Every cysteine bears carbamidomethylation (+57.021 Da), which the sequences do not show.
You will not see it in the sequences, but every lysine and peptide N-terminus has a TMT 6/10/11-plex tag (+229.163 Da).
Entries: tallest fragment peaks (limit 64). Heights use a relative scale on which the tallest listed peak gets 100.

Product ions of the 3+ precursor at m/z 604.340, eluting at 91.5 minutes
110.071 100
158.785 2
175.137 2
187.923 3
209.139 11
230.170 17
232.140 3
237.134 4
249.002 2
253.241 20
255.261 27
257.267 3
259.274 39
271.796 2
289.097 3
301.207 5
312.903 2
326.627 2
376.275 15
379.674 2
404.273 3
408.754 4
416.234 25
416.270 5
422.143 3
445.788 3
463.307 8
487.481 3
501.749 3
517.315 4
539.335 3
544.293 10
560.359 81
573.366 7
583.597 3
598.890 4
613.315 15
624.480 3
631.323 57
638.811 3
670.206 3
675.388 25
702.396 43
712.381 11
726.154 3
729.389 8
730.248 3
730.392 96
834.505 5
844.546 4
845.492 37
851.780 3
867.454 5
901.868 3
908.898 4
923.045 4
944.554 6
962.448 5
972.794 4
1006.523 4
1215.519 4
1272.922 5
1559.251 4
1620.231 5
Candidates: {"AN[+0.9840]GASVHVGIDPSK": "99%"}
Modifications: deamidation on N2; Elemental formula: C73[13C]8H133N19[15N]2O25; Monoisotopic mass: 1809.9991 Da; Bond coverage: 11 of 13; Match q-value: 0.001; Taxon: Mytilus galloprovincialis; Measured neutral mass: 1809.998 Da
Fragment ions: 110.071 Imm-H; 209.139 internal VH-CO; 230.170 cleaved tag; 237.134 internal VH; 301.207 b1; 376.275 y1; 416.234 b2; 463.307 y2; 544.293 b4; 560.359 y3; 613.315 b5-H2O; 631.323 b5; 675.388 y4; 702.396 a6; 712.381 b6-H2O; 730.392 b6; 845.492 y6; 867.454 b7; 944.554 y7; 1006.523 b9-NH3

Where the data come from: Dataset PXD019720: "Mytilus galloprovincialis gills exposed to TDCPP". Sample organism: Mytilus galloprovincialis. The peptides come from proteins digested with trypsin. Source instrument: LTQ Orbitrap Elite.